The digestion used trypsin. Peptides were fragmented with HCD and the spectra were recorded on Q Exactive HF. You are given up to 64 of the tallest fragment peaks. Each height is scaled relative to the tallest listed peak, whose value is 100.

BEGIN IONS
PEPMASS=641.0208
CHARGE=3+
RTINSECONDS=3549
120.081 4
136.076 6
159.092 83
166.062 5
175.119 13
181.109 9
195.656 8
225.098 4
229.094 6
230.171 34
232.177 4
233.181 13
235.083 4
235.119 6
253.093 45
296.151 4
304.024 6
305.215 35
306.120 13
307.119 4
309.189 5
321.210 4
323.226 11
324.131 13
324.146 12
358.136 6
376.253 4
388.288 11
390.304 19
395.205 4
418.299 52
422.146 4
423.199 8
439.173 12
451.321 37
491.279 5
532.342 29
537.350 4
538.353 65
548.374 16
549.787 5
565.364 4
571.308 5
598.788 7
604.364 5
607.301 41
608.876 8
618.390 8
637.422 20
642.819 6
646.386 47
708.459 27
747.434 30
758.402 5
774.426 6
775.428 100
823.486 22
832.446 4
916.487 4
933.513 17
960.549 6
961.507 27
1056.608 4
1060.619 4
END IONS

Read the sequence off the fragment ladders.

Neutral mass 1920.041 Da (precursor m/z 641.0208, 3+).

y ions in order from the C-terminus, measured from water plus a proton (19.018):
y1 451.321: +432.303 = K(+304.21)
y2 538.353: +87.032 = S
y3 637.422: +99.069 = V
y4 708.459: +71.037 = A
y5 823.486: +115.027 = D
y6 960.549: +137.063 = H
The whole peptide (MH+) lies 960.50 above the last y ion, matching an unassigned stretch

b fragments, read from the N-terminus, starting with one proton (1.007):
b1 418.299: +417.292 = L/I with the terminal +304.21
b2 532.342: +114.043 = N
b3 646.386: +114.044 = N
b4 775.428: +129.042 = E
b5 961.507: +186.079 = W

This spectrum was matched to [TMTpro]-INNEWHDAVSK[TMTpro], which has a computed mass of 1920.035 Da. The ladders do not distinguish L from I.

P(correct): 0.99
Peak assignments:
| m/z | ion |
|---|---|
| 775.428 | b4 |
| 159.092 | Imm-W |
| 538.353 | y2 |
| 418.299 | b1 |
| 646.386 | b3 |
| 253.093 | HD internal |
| 607.301 | b7^2 |
| 451.321 | y1 |
| 305.215 | whole tag |
| 747.434 | a4 |
| 532.342 | b2 |
| 708.459 | y4 |
| 961.507 | b5 |
| 823.486 | y5 |
| 637.422 | y3 |
| 390.304 | a1 |
| 933.513 | a5 |
| 324.131 | HDA internal |
| 324.146 | WH internal |
| 439.173 | WHD internal |
| 618.390 | a3 |
| 423.199 | HDAV internal |
| 598.788 | b7-NH3^2 |
| 358.136 | NNE internal |
| 229.094 | NN internal |
| 960.549 | y6 |
| 642.819 | b8^2 |
| 758.402 | b4-NH3 |
| 549.787 | b6^2 |
| 225.098 | HD-CO internal |
| 296.151 | WH-CO internal |